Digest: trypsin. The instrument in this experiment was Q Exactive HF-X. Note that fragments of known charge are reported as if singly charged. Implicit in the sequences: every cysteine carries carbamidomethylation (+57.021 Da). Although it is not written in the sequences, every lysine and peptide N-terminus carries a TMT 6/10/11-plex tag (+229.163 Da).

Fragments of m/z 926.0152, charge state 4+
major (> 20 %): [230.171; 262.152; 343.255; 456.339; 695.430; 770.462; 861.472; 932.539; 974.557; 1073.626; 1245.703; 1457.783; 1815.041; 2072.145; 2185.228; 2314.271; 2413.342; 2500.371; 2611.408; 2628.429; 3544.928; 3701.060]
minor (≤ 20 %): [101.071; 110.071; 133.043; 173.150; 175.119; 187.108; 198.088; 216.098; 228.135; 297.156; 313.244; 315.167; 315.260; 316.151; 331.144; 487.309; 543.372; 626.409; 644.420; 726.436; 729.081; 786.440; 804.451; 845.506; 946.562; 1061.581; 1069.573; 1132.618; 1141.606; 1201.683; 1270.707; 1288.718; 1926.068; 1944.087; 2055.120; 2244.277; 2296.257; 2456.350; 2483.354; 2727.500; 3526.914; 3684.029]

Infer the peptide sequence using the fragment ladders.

The precursor's neutral mass is 3700.032 Da, given m/z 926.0152 and charge 4+.

For the y series, read from the C-terminus and start from water plus a proton (19.018):
y1 175.119: +156.101 = R
y2 262.152: +87.033 = S
y(n) 845.506: +583.354 = a stretch of undetermined residues
y(n) 932.539: +87.033 = S
y(n) 1061.581: +129.042 = E
y(n) 1132.618: +71.037 = A
y(n) 1245.703: +113.085 = L/I
y(n) 1457.783: +212.080 = perhaps D + P (order unknown)
y(n) 1815.041: +357.258 = K(+229.16)
y(n) 1944.087: +129.046 = E
y(n) 2072.145: +128.058 = Q
y(n) 2185.228: +113.083 = L/I
y(n) 2314.271: +129.043 = E
y(n) 2413.342: +99.071 = V
y(n) 2500.371: +87.029 = S
y(n) 2628.429: +128.058 = Q
y(n) 2727.500: +99.071 = V
The last y ion falls 973.54 short of MH+, which corresponds to a stretch of undetermined residues

The b series is read from the N-terminus and starts from a proton (1.007):
b1 343.255: +342.248 = L/I with the terminal +229.16
b2 456.339: +113.084 = L/I
b3 543.372: +87.033 = S
b4 644.420: +101.048 = T
b5 804.451: +160.031 = C(+57.02)
b6 861.472: +57.021 = G
b7 974.557: +113.085 = L/I
b8 1073.626: +99.069 = V
b9 1201.683: +128.057 = Q
b10 1288.718: +87.035 = S
b(n) 2244.277: +955.559 = a stretch of undetermined residues
b(n) 2456.350: +212.073 = perhaps D + P (order unknown)
b(n) 3526.914: +1070.564 = a stretch of undetermined residues
Beyond the last b ion, up to the whole peptide (MH+, less water): 156.11 = R

Putting the steps together: LLSTCGLVQSVELQEK<212.073>LAES<583.354>SR. This is not a full sequence. L is written for L/I.

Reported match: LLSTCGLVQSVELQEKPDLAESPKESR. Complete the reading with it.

PD accounts for the 212.073 gap (calc. 212.080).
PK[+229.1629]E accounts for the 583.354 gap (calc. 583.353).
The peptide's calculated mass is 3700.033 Da.

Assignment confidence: secure
Peak annotations:
* 101.071 = Imm-Q
* 133.043 = Imm-C(cam)
* 175.119 = y1
* 187.108 = internal SV
* 198.088 = internal QS-H2O
* 216.098 = internal QS
* 228.135 = internal VQ
* 230.171 = intact tag
* 262.152 = y2
* 297.156 = internal VQS-H2O
* 315.167 = internal VQS
* 315.260 = a1
* 316.151 = internal SVE
* 331.144 = internal CGL
* 343.255 = b1
* 456.339 = b2
* 487.309 = internal EK
* 543.372 = b3
* 626.409 = b4-H2O
* 644.420 = b4
* 729.081 = y15+++
* 786.440 = b5-H2O
* 804.451 = b5
* 845.506 = y5
* 861.472 = b6
* 932.539 = y6
* 946.562 = a7
* 974.557 = b7
* 1061.581 = y7
* 1073.626 = b8
* 1132.618 = y8
* 1201.683 = b9
* 1245.703 = y9
* 1270.707 = b10-H2O
* 1288.718 = b10
* 1457.783 = y11
* 1815.041 = y12
* 1926.068 = y13-H2O
* 1944.087 = y13
* 2055.120 = y14-NH3
* 2072.145 = y14
* 2185.228 = y15
* 2244.277 = b16
* 2296.257 = y16-H2O
* 2314.271 = y16
* 2413.342 = y17
* 2456.350 = b18
* 2483.354 = y18-NH3
* 2500.371 = y18
* 2611.408 = y19-NH3
* 2628.429 = y19
* 2727.500 = y20
* 3526.914 = b26
* 3701.060 = precursor